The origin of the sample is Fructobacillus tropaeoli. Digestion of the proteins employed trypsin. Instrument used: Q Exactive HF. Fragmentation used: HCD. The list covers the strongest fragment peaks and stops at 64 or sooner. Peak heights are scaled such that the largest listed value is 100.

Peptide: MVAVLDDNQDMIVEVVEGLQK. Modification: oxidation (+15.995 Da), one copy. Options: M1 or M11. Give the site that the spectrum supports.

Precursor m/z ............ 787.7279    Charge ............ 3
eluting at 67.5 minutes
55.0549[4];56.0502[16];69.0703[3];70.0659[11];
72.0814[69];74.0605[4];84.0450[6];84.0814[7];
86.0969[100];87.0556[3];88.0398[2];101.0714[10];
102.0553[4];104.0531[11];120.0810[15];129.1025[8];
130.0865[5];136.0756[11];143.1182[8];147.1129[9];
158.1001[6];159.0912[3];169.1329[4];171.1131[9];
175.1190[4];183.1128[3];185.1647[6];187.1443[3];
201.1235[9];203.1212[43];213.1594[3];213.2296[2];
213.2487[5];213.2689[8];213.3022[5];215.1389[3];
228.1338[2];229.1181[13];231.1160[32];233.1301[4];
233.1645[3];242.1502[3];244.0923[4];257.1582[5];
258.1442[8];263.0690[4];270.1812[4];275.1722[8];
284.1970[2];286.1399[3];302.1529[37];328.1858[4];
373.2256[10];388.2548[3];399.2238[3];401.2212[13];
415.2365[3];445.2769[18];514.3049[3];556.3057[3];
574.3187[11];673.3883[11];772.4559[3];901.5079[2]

The modification must be on M11, not on M1, to fit b2+ at 231.1160, b3+ at 302.1529 and b4+ at 401.2212. The peptide is MVAVLDDNQDM[+15.9949]IVEVVEGLQK, with the modification on M11.

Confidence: almost certain, 99%
Marked peaks: 72.0814 imm(V) | 74.0605 y1++ | 84.0450 imm(E-H2O) | 84.0814 imm(K-NH3) | 86.0969 imm(L/I) | 87.0556 imm(N) | 88.0398 imm(D) | 101.0714 imm(Q) | 102.0553 imm(E) | 104.0531 imm(M) | 129.1025 y1-H2O+ | 130.0865 y1-NH3+ | 143.1182 int VA-CO | 147.1129 y1+ | 171.1131 int VA | 185.1647 int VL-CO | 201.1235 int LD-CO | 203.1212 a2+ | 213.1594 int VL | 229.1181 int LD | 231.1160 b2+ | 242.1502 int LQ | 244.0923 int QD | 257.1582 y2-H2O+ | 258.1442 y2-NH3+ | 263.0690 int DM[+15.9949] | 270.1812 int VAV | 275.1722 y2+ | 284.1970 int AVL | 286.1399 int VEG | 302.1529 b3+ | 328.1858 int VLD | 373.2256 a4+ | 388.2548 y3+ | 399.2238 int AVLD | 401.2212 b4+ | 445.2769 y4+ | 514.3049 b5+ | 556.3057 y5-H2O+ | 574.3187 y5+ | 673.3883 y6+ | 772.4559 y7+